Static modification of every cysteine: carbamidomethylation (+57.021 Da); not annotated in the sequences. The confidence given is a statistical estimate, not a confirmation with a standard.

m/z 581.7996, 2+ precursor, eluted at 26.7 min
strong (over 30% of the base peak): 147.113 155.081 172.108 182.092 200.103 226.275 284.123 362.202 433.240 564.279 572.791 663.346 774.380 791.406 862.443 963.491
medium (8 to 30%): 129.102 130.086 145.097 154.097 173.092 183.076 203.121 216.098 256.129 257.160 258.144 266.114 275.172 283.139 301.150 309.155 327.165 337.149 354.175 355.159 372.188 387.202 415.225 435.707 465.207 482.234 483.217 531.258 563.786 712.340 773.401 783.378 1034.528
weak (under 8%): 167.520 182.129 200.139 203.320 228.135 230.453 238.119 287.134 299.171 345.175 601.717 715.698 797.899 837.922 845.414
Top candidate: QATAQVMASQK
Match probability: 99%
Competing matches: -
PTMs: none
Molecular formula: C47H83N15O17S
Theoretical neutral mass: 1161.5812 Da
Mass error: +3.0 ppm
Backbone bonds with an ion: 10 of 10
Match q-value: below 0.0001
Source protein: Uncharacterized protein (CHLRE_11g468050v5, A0A2K3D836)
Residues: 168-178
Order not shown by the fragments: none
Annotation: 147.113 is y1; 275.172 is y2; 362.202 is y3; 433.240 is y4; 564.279 is y5; 663.346 is y6; 791.406 is y7; 862.443 is y8; 963.491 is y9; 1034.528 is y10; 200.103 is b2; 301.150 is b3; 372.188 is b4; 129.102 is y1-H2O; 130.086 is y1-NH3; 257.160 is y2-H2O; 258.144 is y2-NH3; 345.175 is y3-NH3; 415.225 is y4-H2O; 773.401 is y7-H2O; 774.380 is y7-NH3; 387.202 is y7-H2O 2+; 845.414 is y8-NH3; 182.092 is b2-H2O; 183.076 is b2-NH3; 283.139 is b3-H2O; 284.123 is b3-NH3; 354.175 is b4-H2O; 355.159 is b4-NH3; 482.234 is b5-H2O; 483.217 is b5-NH3; 712.340 is b7-H2O; 783.378 is b8-H2O; 172.108 is a2; 572.791 is parent-H2O 2+; 145.097 is internal-AT-CO; 155.081 is internal-AT-H2O; 173.092 is internal-AT; 200.139 is internal-QV-CO; 216.098 is internal-SQ; 228.135 is internal-QV; 287.134 is internal-ASQ; 299.171 is internal-AQV

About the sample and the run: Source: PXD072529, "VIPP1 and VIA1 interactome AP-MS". Organisms in this study: Synechocystis sp. PCC 6803 and Chlamydomonas reinhardtii. Experimental condition: extract: co-immunoprecipitation eluate, in-gel trypsin digest. Digestion enzyme: trypsin. The experiment used HCD for fragmentation.